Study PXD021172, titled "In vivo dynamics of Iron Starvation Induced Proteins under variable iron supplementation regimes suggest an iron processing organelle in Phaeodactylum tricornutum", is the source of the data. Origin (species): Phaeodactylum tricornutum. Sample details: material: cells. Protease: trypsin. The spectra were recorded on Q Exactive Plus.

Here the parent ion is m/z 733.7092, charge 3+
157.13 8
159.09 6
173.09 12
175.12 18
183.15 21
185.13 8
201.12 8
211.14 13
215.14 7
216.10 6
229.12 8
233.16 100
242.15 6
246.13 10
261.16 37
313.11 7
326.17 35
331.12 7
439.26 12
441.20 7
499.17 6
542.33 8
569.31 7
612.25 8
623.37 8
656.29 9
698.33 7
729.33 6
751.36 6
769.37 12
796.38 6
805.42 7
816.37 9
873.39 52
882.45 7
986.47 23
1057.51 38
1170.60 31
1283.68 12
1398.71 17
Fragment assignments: 569.31 [y4] | 729.33 [y5 +C(cam)] | 816.37 [y6 +S] | 873.39 [y7 +G] | 986.47 [y8 +I] | 1057.51 [y9 +A] | 1170.60 [y10 +L] | 1283.68 [y11 +I] | 1398.71 [y12 +D] | 261.16 [b2 +FL] | 233.16 [a2] | 157.13 [internal-LA-CO] | 183.15 [internal-PI-CO] | 185.13 [internal-LA] | 201.12 [internal-ID-CO] | 211.14 [internal-PI] | 216.10 [internal-AGS] | 229.12 [internal-ID] | 242.15 [internal-LAG] | 326.17 [internal-DPI] | 331.12 [internal-AGSD] | 439.26 [internal-PIDI] | 441.20 [internal-DPID] | 499.17 [internal-GSC(cam)H(cam)] | 623.37 [internal-PIDILA]
Ranked matches:
  FLAGSDPIDILAIGSC(cam)H(cam)IDK 0.50
  FLAGSDPIDILAIGSC(cam)HID(cam)K 0.20
Same sequence; the site is what is uncertain.
Precursor neutral mass: 2198.106 Da